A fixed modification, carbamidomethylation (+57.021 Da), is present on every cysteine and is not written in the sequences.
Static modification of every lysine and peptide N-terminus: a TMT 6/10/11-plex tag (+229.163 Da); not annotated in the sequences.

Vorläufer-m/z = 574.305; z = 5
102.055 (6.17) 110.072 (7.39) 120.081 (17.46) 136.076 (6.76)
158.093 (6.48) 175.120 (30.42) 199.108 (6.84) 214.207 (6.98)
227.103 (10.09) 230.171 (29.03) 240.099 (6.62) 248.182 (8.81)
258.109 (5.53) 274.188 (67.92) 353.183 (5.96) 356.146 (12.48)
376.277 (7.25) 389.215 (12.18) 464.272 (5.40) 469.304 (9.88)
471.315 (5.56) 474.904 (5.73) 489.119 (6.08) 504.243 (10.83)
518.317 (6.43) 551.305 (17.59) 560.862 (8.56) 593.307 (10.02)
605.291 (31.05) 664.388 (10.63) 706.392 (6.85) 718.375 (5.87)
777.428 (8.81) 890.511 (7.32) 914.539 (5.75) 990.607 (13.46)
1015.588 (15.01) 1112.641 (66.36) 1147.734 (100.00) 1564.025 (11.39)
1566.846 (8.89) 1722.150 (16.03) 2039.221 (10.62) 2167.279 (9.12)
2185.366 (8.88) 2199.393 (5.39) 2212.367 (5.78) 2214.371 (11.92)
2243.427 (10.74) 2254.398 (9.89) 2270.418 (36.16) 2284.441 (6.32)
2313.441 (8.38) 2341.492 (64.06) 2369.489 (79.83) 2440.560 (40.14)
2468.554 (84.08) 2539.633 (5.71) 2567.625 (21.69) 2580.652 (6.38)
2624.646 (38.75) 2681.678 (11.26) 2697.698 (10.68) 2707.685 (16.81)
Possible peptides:
  SFSLSSNFTTPEEVPTGTKSHR [90%]
Modifications: only the fixed ones
Formula: C120[13C]8H201N31[15N]2O41
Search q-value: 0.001
Source protein: Zinc finger protein with KRAB and SCAN domains 1 (ZKSCAN1, P17029)
Location: 357-378
Protein's organism: Homo sapiens
Stretches of unproven order: S1-F2, S5-T10, P11-V14, G17-H21
Annotation: 175.120 [y1] | 914.539 [y6] | 1015.588 [y7] | 1112.641 [y8] | 1566.846 [y12] | 464.272 [b2] | 551.305 [b3] | 664.388 [b4] | 158.093 [y1-17] | 102.055 [imm E] | 110.072 [imm H] | 120.081 [imm F] | 230.171 [tag ion]

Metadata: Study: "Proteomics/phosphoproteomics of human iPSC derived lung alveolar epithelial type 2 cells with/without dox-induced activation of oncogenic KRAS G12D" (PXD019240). The sample was taken from Homo sapiens. Experimental condition: strain: iPSC line with NKX2-1 GFP and SFTPC tdTomato reporters; material: iPSC-derived alveolar epithelial type 2 cells; genotype: doxycycline-inducible KRAS G12D in AAVS1; extract: whole proteome; tmt mix: doxycycline vs vehicle. Protease: trypsin. These spectra were measured on Q Exactive HF-X. Fragment peaks have been charge-reduced to 1+ wherever their charge could be determined.